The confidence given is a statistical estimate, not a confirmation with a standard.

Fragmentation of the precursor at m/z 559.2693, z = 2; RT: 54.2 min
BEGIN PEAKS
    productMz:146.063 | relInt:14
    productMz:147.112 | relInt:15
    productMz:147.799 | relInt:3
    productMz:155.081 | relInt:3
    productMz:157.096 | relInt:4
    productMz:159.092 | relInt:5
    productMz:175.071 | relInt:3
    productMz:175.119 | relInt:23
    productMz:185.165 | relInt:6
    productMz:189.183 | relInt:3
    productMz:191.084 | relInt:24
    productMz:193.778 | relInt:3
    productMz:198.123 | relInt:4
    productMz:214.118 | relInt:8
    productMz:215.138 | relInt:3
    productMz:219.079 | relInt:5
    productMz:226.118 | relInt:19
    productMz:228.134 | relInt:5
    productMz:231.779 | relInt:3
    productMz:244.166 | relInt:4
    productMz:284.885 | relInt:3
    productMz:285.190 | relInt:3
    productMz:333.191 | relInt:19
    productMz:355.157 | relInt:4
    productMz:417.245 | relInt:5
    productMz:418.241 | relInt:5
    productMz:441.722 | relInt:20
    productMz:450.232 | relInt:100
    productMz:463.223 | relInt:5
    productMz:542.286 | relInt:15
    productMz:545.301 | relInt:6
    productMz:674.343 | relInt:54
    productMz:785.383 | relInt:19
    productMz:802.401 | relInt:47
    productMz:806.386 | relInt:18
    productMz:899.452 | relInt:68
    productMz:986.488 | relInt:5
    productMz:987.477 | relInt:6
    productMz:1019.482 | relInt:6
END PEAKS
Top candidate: MSPQEQLER, 99%
Molecular formula: C45H76N14O17S | Mass error: +0.6 ppm | Intensity explained: 71% | Backbone bonds with an ion: 7 of 8 | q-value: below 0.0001 | Protein: Tyrosine--tRNA ligase (tyrS, Q6MNQ2) | Organism: Bdellovibrio bacteriovorus | Residues whose order the peaks leave open: L7-E8
Peak annotations: y7^2 (450.23); y7 (899.45); y5 (674.34); y6 (802.40); a2 (191.08); y1 (175.12); y7-NH3^2 (441.72); y6-NH3 (785.38); internal-PQ (226.12); y4 (545.30); y8 (986.49); y3 (417.25); b2 (219.08); internal-PQ-CO (198.12); internal-PQE (355.16)

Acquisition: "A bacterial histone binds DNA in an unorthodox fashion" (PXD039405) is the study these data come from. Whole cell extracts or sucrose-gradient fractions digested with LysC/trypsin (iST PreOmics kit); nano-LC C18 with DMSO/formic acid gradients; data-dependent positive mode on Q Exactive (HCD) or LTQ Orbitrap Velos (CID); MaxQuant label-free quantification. Experimental condition: organism: Bdellovibrio bacteriovorus; material: cells; extract: whole cell extract; method: Q Exactive, HCD, 120 min gradient. Digestion enzyme: trypsin. Fragmentation | HCD.